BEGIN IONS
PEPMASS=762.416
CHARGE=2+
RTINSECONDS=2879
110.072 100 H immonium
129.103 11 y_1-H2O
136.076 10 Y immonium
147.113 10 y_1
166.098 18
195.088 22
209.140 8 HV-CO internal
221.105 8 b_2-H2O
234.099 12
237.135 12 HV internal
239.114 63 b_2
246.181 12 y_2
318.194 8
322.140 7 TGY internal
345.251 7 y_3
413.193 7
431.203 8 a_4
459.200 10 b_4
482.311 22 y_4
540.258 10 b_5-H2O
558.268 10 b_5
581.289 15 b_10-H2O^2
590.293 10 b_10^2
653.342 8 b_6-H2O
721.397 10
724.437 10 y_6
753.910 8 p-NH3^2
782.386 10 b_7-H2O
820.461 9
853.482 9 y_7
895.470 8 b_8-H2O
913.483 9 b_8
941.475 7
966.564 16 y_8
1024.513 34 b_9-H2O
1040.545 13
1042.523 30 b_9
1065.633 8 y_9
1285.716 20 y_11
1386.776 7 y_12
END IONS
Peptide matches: {"HTGYVIELQ(+0.98)HVVK": "very strong"}
Mods: deamidation on Q9
Formula: C70H110N18O20
Monoisotopic mass: 1522.8144 Da
Intensity explained: 83%
Cleavages seen: 11 of 12
Source protein: Glutamine--tRNA ligase (QARS1, P47897)
Location: 640-652
Protein's organism: Homo sapiens
Measured neutral mass: 1522.817 Da

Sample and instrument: Source organism: Homo sapiens. Protease for the digest: trypsin. The technique used to fragment the peptides was HCD.